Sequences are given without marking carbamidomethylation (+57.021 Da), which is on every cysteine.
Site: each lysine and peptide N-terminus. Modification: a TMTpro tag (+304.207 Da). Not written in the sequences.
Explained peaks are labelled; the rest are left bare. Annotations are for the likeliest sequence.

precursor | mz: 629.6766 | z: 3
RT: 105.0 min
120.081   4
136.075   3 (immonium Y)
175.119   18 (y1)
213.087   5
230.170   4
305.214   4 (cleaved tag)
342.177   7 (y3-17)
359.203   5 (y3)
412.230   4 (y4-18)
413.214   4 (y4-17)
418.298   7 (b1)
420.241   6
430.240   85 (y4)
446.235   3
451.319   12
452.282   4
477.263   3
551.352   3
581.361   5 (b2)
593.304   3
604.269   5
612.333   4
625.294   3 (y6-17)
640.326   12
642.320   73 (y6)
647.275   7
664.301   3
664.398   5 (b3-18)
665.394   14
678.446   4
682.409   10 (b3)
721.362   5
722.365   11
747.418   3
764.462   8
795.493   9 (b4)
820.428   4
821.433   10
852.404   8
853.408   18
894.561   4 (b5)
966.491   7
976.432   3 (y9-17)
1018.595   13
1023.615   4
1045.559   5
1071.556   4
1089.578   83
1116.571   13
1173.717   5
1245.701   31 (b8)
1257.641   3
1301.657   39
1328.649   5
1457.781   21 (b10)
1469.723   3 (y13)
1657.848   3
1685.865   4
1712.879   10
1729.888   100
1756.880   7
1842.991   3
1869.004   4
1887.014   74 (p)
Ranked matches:
#1 LYTLVLTDPDAPSR + a sodium ion in place of a proton (+21.982 Da) (site open): fairly confident
Source protein: Phosphatidylethanolamine-binding protein 1 (Pebp1, P70296)
Position in protein: 63-76
Species: Mus musculus
Observed mass: 1886.008 Da

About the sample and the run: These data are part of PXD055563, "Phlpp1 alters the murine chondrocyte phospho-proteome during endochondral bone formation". The sample was prepared from Mus musculus. Peptides were generated by digestion with trypsin. Source instrument: Orbitrap Fusion Lumos.